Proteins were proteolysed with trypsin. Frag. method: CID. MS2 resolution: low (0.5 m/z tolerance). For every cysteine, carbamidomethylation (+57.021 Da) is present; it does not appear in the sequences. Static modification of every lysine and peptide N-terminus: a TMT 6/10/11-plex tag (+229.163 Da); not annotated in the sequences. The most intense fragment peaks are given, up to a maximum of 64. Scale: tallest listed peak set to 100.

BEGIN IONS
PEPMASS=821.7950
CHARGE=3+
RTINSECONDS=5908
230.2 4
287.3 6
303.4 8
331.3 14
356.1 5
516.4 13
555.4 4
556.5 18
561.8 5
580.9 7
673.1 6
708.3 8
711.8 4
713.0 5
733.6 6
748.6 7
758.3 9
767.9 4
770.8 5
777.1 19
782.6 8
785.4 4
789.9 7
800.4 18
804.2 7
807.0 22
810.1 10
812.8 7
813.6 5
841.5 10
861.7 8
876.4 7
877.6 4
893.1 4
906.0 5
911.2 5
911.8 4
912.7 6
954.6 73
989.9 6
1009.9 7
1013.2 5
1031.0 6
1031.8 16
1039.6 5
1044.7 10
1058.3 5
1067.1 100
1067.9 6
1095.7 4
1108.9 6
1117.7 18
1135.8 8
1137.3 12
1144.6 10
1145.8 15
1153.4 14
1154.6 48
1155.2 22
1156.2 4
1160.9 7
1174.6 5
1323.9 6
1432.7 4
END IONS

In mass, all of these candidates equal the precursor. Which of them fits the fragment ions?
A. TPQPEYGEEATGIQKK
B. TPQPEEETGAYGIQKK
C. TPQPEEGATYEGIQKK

Answer C: TPQPEEGATYEGIQKK. b and y ions matched in the spectrum: 13 for A, 15 for B and 21 for C.

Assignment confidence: confident
Peaks accounted for: y15^2+ at 1067.1, y13^2+ at 954.6, y10^2+ at 777.1, b3 at 556.5, y5 at 1031.8, b1 at 331.3, y5^2+ at 516.4, b15^2+ at 1044.7, y11^2+ at 841.5, y3 at 861.7, b5 at 782.6, a1 at 303.4, y6 at 1160.9, y9^2+ at 748.6, y6^2+ at 580.9, y7 at 1323.9, y2 at 733.6, y8^2+ at 713.0, y15-H2O^2+ at 1058.3, y12^2+ at 906.0, b8 at 1039.6, b11 at 1432.7